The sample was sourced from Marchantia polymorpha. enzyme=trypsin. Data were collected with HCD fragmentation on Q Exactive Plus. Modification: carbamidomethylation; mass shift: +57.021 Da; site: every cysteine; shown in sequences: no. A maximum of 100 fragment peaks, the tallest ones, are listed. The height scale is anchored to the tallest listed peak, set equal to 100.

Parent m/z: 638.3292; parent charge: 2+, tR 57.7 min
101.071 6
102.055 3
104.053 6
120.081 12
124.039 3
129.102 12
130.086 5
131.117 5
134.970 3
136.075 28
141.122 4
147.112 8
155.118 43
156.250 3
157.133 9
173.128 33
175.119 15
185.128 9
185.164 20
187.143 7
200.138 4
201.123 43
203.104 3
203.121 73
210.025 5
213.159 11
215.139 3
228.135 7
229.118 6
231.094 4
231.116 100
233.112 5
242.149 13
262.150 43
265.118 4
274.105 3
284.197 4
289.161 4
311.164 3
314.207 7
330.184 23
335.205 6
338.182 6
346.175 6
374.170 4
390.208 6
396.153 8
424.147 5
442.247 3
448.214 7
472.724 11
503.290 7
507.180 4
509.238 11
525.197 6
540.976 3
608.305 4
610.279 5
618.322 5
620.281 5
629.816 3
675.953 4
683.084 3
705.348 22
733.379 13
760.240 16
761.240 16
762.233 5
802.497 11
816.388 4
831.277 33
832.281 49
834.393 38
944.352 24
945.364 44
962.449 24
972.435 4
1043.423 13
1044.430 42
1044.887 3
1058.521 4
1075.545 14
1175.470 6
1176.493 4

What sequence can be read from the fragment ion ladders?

The 2+ precursor ion, m/z 638.3292, has neutral mass 1274.644 Da.

The y series is read from the C-terminus and starts from water plus a proton (19.018):
y1 175.119: +156.101 = R
y3 390.208: +215.089 = maybe N + T, or Q + S; order not shown
y4 503.290: +113.082 = L/I
y5 618.322: +115.032 = D
y6 705.348: +87.026 = S
y7 834.393: +129.045 = E
y8 962.449: +128.056 = Q
y9 1075.545: +113.096 = L/I
Intact peptide (MH+) less the final y ion: 200.11 = maybe L/I + S, or T + V; order not shown

The b ions, taken from the N-terminus, build up from a proton (1.007):
b2 201.123: +200.116 = maybe L/I + S, or T + V; order not shown
b3 314.207: +113.084 = L/I

Together the steps give <gap 200.116>LQESDL<gap 215.089>R, with each open stretch written as its mass. Mass does not tell L from I, so L stands for either.

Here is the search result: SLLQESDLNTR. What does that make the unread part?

200.116: SL, 200.116 by calculation
215.089: NT, 215.091 by calculation
The peptide's calculated mass is 1274.647 Da.

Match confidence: high
Peak identities: 175.12 is y1 +R | 390.21 is y3 +NT | 503.29 is y4 +L | 618.32 is y5 +D | 705.35 is y6 +S | 834.39 is y7 +E | 962.45 is y8 +Q | 1075.55 is y9 +L | 201.12 is b2 +SL | 314.21 is b3 +L | 816.39 is y7-H2O | 472.72 is y8-H2O(2+) | 1058.52 is y9-NH3 | 173.13 is a2 | 629.82 is precursor-NH3(2+) | 101.07 is immonium Q | 102.06 is immonium E